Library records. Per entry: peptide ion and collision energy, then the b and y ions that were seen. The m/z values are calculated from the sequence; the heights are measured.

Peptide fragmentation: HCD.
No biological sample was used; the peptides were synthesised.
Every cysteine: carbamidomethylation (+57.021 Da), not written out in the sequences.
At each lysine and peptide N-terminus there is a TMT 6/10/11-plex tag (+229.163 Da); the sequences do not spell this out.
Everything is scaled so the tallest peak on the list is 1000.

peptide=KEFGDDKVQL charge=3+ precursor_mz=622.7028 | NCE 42
[132.102,50] "y1";
[260.160,60] "y2";
[294.218,170] "b1^2";
[358.739,560] "b2^2";
[432.273,100] "b3^2";
[460.784,80] "b4^2";
[518.297,540] "b5^2";
[575.819,1000] "y8^2";
[587.428,90] "b1";
[716.487,280] "y4";
[754.440,70] "b7^2";
[803.974,20] "b8^2";
[831.514,130] "y5";
[863.539,30] "b3";
[920.561,10] "b4";
[946.541,20] "y6";
[1003.562,60] "y7";
[1035.588,80] "b5";
[1150.615,200] "b6";
[1279.673,40] "y9"

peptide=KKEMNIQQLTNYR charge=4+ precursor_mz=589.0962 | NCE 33
[175.119,324] "y1";
[294.218,42] "b1^2";
[315.567,14] "b2^3";
[338.182,56] "y2";
[358.581,113] "b3^3";
[402.261,113] "b4^3";
[440.276,774] "b5^3";
[452.225,141] "y3";
[477.970,493] "b6^3";
[520.656,1000] "b7^3";
[553.273,605] "y4";
[563.343,535] "b8^3";
[601.037,99] "b9^3";
[634.720,42] "b10^3";
[659.910,591] "b5^2";
[666.357,437] "y5";
[716.452,225] "b6^2";
[727.089,113] "b12^3";
[780.481,225] "b7^2";
[794.416,591] "y6";
[844.510,99] "b8^2";
[922.474,183] "y7"

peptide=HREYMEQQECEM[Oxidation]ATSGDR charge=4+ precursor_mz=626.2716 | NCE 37
[175.119,400] "y1";
[290.146,40] "y2";
[347.167,240] "y3";
[367.229,50] "b1";
[401.864,60] "b7^3";
[408.222,70] "b4^2";
[434.199,600] "y4";
[444.550,50] "b8^3";
[473.742,270] "b5^2";
[487.565,40] "b9^3";
[535.247,850] "y5";
[538.263,540] "b6^2";
[602.293,750] "b7^2";
[606.284,890] "y6";
[666.322,820] "b8^2";
[730.843,1000] "b9^2";
[753.320,200] "y7";
[810.858,290] "b10^2";
[875.380,450] "b11^2";
[882.362,60] "y8";
[1075.519,50] "b6"

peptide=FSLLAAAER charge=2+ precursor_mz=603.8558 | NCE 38
[175.119,1000] "y1";
[304.162,50] "y2";
[375.199,50] "y3";
[377.239,270] "b1";
[446.236,80] "y4";
[464.271,300] "b2";
[517.273,160] "y5";
[577.355,480] "b3";
[630.357,250] "y6";
[690.439,470] "b4";
[743.441,140] "y7";
[761.476,540] "b5";
[830.473,360] "y8";
[832.513,400] "b6";
[903.550,230] "b7";
[1032.593,220] "b8"

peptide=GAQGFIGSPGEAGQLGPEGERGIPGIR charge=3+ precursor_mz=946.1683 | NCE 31
[120.081,150] "Imm-F";
[175.119,1000] "y1";
[287.192,310] "b1";
[288.203,60] "y2";
[345.224,50] "y3";
[358.229,420] "b2";
[384.746,260] "y7^2";
[442.277,700] "y4";
[449.267,20] "y8^2";
[477.778,500] "y9^2";
[486.287,420] "b3";
[542.299,60] "y10^2";
[543.309,560] "b4";
[555.361,80] "y5";
[590.825,100] "y11^2";
[612.383,300] "y6";
[619.336,180] "y12^2";
[675.878,90] "y13^2";
[690.377,960] "b5";
[739.907,40] "y14^2";
[768.418,100] "y15^2";
[803.461,460] "b6";
[803.937,430] "y16^2";
[860.483,380] "b7";
[868.458,30] "y17^2";
[896.969,30] "y18^2";
[945.495,300] "y19^2";
[947.515,630] "b8";
[954.548,90] "y9"

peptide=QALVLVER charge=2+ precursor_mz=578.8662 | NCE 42
[175.119,1000] "y1";
[304.162,80] "y2";
[358.229,360] "b1";
[403.230,70] "y3";
[429.266,420] "b2";
[516.314,80] "y4";
[542.350,720] "b3";
[615.382,70] "y5";
[641.418,730] "b4";
[728.466,70] "y6";
[754.502,350] "b5";
[799.504,170] "y7";
[853.571,60] "b6"